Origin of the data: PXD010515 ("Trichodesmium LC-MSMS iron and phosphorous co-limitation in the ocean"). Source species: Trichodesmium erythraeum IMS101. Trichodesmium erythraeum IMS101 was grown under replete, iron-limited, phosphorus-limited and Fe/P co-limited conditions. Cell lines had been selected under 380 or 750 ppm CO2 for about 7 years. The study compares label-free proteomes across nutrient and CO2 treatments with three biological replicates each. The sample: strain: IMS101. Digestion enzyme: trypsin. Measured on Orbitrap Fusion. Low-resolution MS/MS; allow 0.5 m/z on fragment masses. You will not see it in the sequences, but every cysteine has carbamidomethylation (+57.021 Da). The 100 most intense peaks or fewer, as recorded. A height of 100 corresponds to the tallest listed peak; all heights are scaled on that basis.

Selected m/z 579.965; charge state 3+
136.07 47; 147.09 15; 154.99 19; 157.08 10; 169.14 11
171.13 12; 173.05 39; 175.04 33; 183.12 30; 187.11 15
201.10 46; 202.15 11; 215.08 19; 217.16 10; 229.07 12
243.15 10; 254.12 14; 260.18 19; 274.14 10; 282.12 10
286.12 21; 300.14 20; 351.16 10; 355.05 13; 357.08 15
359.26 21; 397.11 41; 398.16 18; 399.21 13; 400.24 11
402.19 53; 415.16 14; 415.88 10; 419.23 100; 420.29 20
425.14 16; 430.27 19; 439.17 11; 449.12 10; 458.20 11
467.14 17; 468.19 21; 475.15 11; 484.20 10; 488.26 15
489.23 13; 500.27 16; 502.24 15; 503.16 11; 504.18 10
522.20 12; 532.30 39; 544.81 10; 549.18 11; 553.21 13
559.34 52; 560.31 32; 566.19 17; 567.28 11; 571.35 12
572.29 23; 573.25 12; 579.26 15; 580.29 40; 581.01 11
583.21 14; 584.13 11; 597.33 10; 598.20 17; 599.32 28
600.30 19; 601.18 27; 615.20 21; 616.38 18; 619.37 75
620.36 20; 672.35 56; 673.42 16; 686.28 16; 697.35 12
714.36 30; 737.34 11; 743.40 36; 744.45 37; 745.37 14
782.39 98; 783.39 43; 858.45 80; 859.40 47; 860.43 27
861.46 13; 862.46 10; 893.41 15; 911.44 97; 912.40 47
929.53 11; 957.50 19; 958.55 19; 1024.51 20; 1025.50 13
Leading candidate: ISNDGQVIEYSIPFR, 99%
Modifications: none
Calculated monoisotopic mass: 1736.8733 Da
Source protein: Cell surface protein (Tery_1874, Q114E4)
Position in protein: 438-452
Species: Trichodesmium erythraeum
Order not shown by the fragments: I1-S2, N3-D4, G5-Q6, P13-F14
Marked peaks: 136.07: immonium Y, 157.08: y1-H2O+, 173.05: a2+, 175.04: y1+, 183.12: b2-H2O+, 201.10: b2+, 402.19: y3-NH3+ or a4+, 419.23: y3+, 420.29: y3+ isotope, 430.27: b4+, 532.30: y4+, 598.20: b6-NH3+, 615.20: b6+, 619.37: y5+, 620.36: y5+ isotope, 714.36: b7+, 782.39: y6+, 783.39: y6+ isotope, 911.44: y7+, 912.40: y7+ isotope, 1024.51: y8+, 1025.50: y8+ isotope